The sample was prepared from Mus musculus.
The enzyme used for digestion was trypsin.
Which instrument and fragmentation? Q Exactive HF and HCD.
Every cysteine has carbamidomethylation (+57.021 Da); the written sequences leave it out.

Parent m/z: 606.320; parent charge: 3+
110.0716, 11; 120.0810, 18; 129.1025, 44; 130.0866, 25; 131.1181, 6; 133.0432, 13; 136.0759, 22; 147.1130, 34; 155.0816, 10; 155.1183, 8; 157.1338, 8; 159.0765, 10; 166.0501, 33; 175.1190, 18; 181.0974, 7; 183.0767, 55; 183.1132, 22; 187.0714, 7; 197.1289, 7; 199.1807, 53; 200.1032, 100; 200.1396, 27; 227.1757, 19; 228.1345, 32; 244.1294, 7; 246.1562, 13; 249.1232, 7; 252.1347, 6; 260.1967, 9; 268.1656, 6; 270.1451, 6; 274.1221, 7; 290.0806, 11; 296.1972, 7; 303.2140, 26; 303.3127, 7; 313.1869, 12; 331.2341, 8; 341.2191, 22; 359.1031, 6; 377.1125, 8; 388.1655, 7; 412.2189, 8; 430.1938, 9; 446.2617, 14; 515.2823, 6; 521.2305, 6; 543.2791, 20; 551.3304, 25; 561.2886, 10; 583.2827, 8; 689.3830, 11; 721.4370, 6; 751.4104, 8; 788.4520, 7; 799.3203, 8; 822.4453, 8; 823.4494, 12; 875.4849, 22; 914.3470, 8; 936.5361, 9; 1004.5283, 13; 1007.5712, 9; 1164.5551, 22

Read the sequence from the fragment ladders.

A precursor at m/z 606.320 with charge 3+ means a neutral mass of 1815.938 Da.

y series, read from the C-terminus, beginning at water plus a proton (19.018):
y1 147.1130: +128.0952 = K
y2 260.1967: +113.0837 = L/I
y3 331.2341: +71.0374 = A
y4 446.2617: +115.0276 = D
y5 561.2886: +115.0269 = D
y6 689.3830: +128.0944 = K
y7 788.4520: +99.0690 = V
y8 875.4849: +87.0329 = S
y9 1004.5283: +129.0434 = E
y10 1164.5551: +160.0268 = C(+57.02)
MH+ - last y ion: 652.39 = residues not identified by this step

With a proton (1.007) as the starting point, the b ladder from the N-terminus reads:
b2 200.1032: +199.0959 = tentatively A + Q, order unknown
b3 313.1869: +113.0837 = L/I

Given the precursor mass, the b ion at 313.1869 and the y ion at 1164.5551 break bonds that are 340.21 apart: residues not identified by this step

Putting the steps together: {199.0959}L{340.21}CESVKDDALK. This is not a full sequence. Each L may be isoleucine.

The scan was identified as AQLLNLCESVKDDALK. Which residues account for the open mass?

Gap 199.0959 -> AQ (199.096)
Gap 340.21 -> LNL (340.211)
Whole peptide: calculated 1815.940 Da, measured 1815.938.

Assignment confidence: almost certain, 99%
Peaks accounted for: 129.1025 (y1-H2O), 130.0866 (y1-NH3), 133.0432 (imm C(cam)), 147.1130 (y1), 183.0767 (b2-NH3), 200.1032 (b2), 260.1967 (y2), 313.1869 (b3), 331.2341 (y3), 341.2191 (int LLN), 359.1031 (int CES-H2O), 377.1125 (int CES), 388.1655 (int NLC), 430.1938 (int KDDA), 446.2617 (y4), 543.2791 (y5-H2O), 561.2886 (y5), 689.3830 (y6), 788.4520 (y7), 875.4849 (y8), 1004.5283 (y9), 1164.5551 (y10)